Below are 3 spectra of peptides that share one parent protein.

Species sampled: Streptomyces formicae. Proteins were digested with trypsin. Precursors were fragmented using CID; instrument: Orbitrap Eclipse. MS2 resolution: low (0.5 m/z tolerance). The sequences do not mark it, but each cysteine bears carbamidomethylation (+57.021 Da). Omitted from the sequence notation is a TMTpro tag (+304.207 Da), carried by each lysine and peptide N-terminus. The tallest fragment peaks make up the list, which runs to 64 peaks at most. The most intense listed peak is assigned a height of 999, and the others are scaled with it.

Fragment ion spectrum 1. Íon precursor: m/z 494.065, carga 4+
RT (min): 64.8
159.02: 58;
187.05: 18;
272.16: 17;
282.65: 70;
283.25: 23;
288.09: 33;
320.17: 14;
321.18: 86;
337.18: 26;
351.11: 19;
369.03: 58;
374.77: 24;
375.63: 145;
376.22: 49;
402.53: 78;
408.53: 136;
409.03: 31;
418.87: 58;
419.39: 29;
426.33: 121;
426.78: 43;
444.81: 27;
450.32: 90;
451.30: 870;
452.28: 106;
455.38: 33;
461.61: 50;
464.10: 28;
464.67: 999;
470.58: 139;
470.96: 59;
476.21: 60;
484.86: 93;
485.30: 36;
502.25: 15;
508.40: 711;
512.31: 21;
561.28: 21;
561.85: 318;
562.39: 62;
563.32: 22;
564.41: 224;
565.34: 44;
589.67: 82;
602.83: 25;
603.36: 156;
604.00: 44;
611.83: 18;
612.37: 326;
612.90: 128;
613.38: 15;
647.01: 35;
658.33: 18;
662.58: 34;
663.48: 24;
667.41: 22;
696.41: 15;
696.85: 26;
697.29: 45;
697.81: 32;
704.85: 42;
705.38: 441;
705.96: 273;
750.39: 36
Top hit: KGQTVTWIK, secure
Fragment ions:
- 159.02: Imm-W
- 375.63: y3++
- 426.33: y4++
- 451.30: y1+
- 452.28: y1+ 13C
- 512.31: b4++
- 561.85: b5++
- 564.41: y2+
- 565.34: y2+ 13C
- 603.36: b6-H2O++
- 612.37: b6++
- 705.38: b7++
- 750.39: y3+

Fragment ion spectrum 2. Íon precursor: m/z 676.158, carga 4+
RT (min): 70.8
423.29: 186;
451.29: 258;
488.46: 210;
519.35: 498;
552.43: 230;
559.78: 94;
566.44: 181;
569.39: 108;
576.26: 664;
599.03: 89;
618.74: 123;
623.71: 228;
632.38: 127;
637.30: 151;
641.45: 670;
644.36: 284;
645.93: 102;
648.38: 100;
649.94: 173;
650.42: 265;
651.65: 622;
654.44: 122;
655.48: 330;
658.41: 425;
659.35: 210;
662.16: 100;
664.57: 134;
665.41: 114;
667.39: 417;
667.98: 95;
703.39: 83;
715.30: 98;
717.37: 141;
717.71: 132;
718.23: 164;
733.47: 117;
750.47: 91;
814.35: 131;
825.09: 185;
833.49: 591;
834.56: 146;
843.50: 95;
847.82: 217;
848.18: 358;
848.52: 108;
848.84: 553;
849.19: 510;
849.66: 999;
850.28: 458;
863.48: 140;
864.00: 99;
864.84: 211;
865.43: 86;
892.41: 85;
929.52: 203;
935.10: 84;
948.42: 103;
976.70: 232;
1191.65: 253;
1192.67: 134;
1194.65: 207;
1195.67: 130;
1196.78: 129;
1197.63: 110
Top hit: REGFELTVGKPEVVTK, secure
Fragment ions:
- 451.29: y1+
- 552.43: y2+
- 569.39: b7++
- 576.26: b10+++
- 651.65: y3+
- 733.47: y8++ or y4-NH3+
- 750.47: y4+
- 833.49: y10++
- 863.48: b10++
- 976.70: y6+ or b12++

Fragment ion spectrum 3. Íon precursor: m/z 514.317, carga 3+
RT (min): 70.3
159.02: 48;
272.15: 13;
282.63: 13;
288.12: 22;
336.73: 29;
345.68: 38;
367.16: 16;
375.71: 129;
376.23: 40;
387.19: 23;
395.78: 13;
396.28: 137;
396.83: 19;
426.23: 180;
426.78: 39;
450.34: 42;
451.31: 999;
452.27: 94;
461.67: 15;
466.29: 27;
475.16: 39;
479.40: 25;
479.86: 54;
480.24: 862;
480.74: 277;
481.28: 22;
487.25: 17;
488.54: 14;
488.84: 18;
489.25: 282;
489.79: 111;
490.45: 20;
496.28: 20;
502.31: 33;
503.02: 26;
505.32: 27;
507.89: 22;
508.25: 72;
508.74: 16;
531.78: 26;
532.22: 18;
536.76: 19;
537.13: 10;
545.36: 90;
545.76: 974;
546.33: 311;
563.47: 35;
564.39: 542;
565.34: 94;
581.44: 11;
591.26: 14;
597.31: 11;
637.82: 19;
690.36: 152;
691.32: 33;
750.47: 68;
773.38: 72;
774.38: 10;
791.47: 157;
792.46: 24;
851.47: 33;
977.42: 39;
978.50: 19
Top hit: GQTVTWIK, secure
Fragment ions:
- 159.02: Imm-W
- 336.73: b4-H2O++
- 345.68: b4++
- 375.71: y3++
- 387.19: b5-H2O++
- 396.28: b5++
- 426.23: y4++
- 451.31: y1+
- 452.27: y1+ 13C
- 480.24: b6-H2O++
- 489.25: b6++
- 545.76: b7++
- 564.39: y2+
- 565.34: y2+ 13C
- 690.36: b4+
- 691.32: b4+ 13C
- 750.47: y3+
- 791.47: b5+
- 792.46: b5+ 13C
- 851.47: y4+
- 977.42: b6+
- 978.50: b6+ 13C

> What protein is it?
Large ribosomal subunit assembly factor BipA (bipA, A0A291QF95).

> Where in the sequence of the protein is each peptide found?
KGQTVTWIK (249-257), GQTVTWIK (250-257), REGFELTVGKPEVVTK (393-408).

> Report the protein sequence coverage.
covered=25; length=624 residues; coverage=4%